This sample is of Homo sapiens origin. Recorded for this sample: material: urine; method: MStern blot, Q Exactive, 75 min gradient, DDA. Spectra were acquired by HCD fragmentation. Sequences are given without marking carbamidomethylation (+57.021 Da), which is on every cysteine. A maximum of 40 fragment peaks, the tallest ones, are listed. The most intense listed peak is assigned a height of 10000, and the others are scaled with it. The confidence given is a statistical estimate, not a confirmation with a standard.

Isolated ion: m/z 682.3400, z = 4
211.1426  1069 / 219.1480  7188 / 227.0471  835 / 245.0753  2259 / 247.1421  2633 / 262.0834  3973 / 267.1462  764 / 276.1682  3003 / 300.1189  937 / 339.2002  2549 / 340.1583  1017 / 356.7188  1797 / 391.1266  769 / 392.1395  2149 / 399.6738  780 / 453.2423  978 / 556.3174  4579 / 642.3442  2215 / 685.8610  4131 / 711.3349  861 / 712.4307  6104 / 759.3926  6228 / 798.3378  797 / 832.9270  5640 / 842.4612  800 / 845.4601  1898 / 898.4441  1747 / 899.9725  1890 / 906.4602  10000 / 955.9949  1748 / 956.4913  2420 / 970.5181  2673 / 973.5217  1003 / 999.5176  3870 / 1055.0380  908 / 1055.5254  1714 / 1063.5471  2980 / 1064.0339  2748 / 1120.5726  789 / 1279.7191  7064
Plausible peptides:
1) TCEPIQSVFFFSGDKYYRVNLR, probability 99%
Modified residues: only the fixed ones
Formula: C125H184N32O35S
Precursor mass error: -0.5 ppm
Share of listed intensity explained: 58%
Bond coverage: 11 of 21
Protein: Vitronectin (VTN, P04004)
Location: 429-450
Precursor neutral mass: 2725.331 Da
Ion assignments:
internal PI	211.1426
internal VF-CO	219.1480
internal VF	247.1421
b2	262.0834
internal PIQ	339.2002
b3	391.1266
y8++	556.3174
y10++	642.3442
y11++	685.8610
y12++	759.3926
b7-H2O	798.3378
y13++	832.9270
y14++	906.4602
y15++	955.9949
y15++ isotope	956.4913
y16++	999.5176
y17++	1063.5471